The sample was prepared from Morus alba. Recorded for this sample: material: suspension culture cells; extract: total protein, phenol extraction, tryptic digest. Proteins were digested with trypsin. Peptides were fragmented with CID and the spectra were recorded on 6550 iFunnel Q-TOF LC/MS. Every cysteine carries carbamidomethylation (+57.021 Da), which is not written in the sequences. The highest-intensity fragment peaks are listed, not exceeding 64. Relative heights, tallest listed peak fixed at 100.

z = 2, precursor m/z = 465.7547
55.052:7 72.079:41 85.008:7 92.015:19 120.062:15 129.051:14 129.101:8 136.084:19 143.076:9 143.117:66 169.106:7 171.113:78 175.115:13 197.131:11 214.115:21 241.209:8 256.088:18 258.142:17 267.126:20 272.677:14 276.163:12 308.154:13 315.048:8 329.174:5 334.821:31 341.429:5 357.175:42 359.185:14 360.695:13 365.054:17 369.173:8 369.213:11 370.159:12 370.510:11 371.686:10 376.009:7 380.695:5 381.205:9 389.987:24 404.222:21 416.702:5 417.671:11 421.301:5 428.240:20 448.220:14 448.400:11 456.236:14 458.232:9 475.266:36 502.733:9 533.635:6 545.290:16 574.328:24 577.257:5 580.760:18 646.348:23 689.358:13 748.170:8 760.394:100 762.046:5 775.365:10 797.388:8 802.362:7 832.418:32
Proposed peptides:
* AVADVAQTR - 99%
PTMs: none | Formula: C38H67N13O14 | Monoisotopic mass: 929.4930 Da | Precursor mass error: +1.9 ppm | Intensity explained: 44% | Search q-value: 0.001 | Order not fixed by the main ion series: A1-V2
Peaks accounted for: 175.12 (y1), 276.16 (y2), 404.22 (y3), 475.27 (y4), 574.33 (y5), 689.36 (y6), 760.39 (y7), 380.70 (y7^2), 171.11 (b2), 357.18 (b4), 456.24 (b5), 458.23 (y4-NH3), 371.69 (y7-H2O^2), 143.12 (a2), 72.08 (Imm-V)